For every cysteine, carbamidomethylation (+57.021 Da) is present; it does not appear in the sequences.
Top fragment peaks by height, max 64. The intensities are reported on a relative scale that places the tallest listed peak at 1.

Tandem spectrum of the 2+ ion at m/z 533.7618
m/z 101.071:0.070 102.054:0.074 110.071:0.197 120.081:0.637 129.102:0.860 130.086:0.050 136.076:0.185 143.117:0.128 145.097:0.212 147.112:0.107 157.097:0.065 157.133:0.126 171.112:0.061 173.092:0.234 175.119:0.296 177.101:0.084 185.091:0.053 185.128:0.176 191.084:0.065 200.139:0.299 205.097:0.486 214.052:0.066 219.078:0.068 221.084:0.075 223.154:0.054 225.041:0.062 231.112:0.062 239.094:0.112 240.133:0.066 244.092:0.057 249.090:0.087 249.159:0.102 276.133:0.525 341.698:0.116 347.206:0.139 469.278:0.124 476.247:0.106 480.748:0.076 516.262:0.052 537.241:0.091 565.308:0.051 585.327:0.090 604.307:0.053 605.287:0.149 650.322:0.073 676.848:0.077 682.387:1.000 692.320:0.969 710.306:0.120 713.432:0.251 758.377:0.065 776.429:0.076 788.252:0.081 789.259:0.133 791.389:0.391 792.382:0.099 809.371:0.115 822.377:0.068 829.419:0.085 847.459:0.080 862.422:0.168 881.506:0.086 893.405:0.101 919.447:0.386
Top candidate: FGAVSEETAR
Confidence: 0.99
PTMs: none; Chemical formula: C45H71N13O17; Explained intensity: 39%; Bond coverage: 8 of 9
What each peak is: 175.119 = y_1, 347.206 = y_3, 476.247 = y_4, 605.287 = y_5, 692.320 = y_6, 791.389 = y_7, 862.422 = y_8, 919.447 = y_9, 205.097 = b_2, 276.133 = b_3, 177.101 = a_2, 102.054 = immonium E, 120.081 = immonium F

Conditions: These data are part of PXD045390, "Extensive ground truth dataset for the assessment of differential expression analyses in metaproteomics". FASP (pure cultures, matrix 1) or S-Trap (matrices 2, 3) lysis and tryptic digestion, C18 desalting; peptides mixed at defined ratios; 1 µg on 75 cm C18 nanoLC, 140 min gradient, Orbitrap Exploris 480 DDA top15. Proteins were cut into peptides with trypsin. Peptides were fragmented with HCD and the spectra were recorded on Orbitrap Exploris 480.